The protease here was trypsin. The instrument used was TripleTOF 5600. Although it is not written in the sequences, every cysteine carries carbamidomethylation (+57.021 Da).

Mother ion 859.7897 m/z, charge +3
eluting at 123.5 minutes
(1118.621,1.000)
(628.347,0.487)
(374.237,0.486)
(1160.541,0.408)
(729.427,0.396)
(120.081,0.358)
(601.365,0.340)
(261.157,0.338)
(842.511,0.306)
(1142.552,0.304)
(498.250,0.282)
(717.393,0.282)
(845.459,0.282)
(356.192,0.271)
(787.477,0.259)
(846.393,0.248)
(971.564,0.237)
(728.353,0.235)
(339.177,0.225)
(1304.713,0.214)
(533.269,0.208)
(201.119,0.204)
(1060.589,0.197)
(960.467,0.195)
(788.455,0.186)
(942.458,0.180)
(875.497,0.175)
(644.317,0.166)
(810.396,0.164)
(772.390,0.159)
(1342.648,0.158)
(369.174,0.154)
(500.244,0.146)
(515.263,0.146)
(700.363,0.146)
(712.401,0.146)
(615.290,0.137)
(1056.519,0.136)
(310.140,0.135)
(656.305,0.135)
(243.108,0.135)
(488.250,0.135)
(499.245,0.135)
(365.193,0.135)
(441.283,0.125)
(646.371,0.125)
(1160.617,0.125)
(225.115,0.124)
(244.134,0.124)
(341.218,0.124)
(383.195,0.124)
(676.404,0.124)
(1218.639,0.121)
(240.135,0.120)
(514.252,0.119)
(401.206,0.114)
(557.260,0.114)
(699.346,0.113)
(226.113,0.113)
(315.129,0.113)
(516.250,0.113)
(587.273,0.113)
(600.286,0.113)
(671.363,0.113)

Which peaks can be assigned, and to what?
261.16: y2
374.24: y3
601.37: y5
729.43: y6
842.51: y7
971.56: y8
1118.62: y9
1304.71: y11
533.27: b5
717.39: b7
845.46: b9
960.47: b10
1160.54: b12
244.13: y2-NH3
712.40: y6-NH3
515.26: b5-H2O
516.25: b5-NH3
628.35: b6-H2O
700.36: b7-NH3
942.46: b10-H2O
1142.55: b12-H2O
1342.65: b14-H2O
243.11: QN internal
315.13: AGAD internal
341.22: NIL internal
356.19: LQN internal
401.21: AEIS internal
120.08: imm. F

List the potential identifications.
SLFGQLAGADAEISVFELQNILNK
How sure: confident, 99%

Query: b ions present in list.
b5, b7, b9, b10 and b12.

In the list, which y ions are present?
y2, y3, y5, y6, y7, y8, y9 and y11.

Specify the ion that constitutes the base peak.
Assignment for m/z 1118.621: y9, i.e. the last 9 residues (FELQNILNK), charge 1+.

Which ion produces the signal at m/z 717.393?
m/z 717.393 is identified as b7, representing the first 7 residues (SLFGQLA), charge 1+.